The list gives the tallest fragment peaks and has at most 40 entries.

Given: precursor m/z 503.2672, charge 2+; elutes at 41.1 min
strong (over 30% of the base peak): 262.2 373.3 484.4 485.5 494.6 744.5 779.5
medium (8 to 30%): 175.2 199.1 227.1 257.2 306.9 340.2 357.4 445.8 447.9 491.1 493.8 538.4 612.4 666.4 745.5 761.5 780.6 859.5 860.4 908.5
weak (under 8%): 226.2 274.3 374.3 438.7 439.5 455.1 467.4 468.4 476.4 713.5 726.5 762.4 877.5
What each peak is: 494.6 (prec-H2O 2+) | 779.5 (y6) | 744.5 (b6) | 262.2 (y2) | 859.5 (b7) | 227.1 (b2) | 538.4 (y4) | 780.6 (y6 M+1) | 666.4 (y5) | 199.1 (a2) | 761.5 (y6-H2O) | 860.4 (b7 M+1) | 340.2 (b3) | 908.5 (y7) | 445.8 (y7-H2O 2+) | 745.5 (b6 M+1) | 726.5 (b6-H2O)
Proposed sequence: PELKFEDK
Est. probability: 0.99
Close rivals: none
Mods: none
Precursor mass error: +2.0 ppm
Share of listed intensity explained: 52%
Observed mass: 1004.520 Da
Termini: one end was not made by the enzyme
Order not shown by the fragments: F5-E6

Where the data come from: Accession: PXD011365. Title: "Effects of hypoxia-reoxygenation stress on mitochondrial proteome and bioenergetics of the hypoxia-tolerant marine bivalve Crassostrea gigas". The sample comes from Magallana gigas. The sample: material: gill mitochondria. For digestion, trypsin was used. Spectra were acquired by CID fragmentation. The fragment scans are low resolution (about ±0.5 m/z).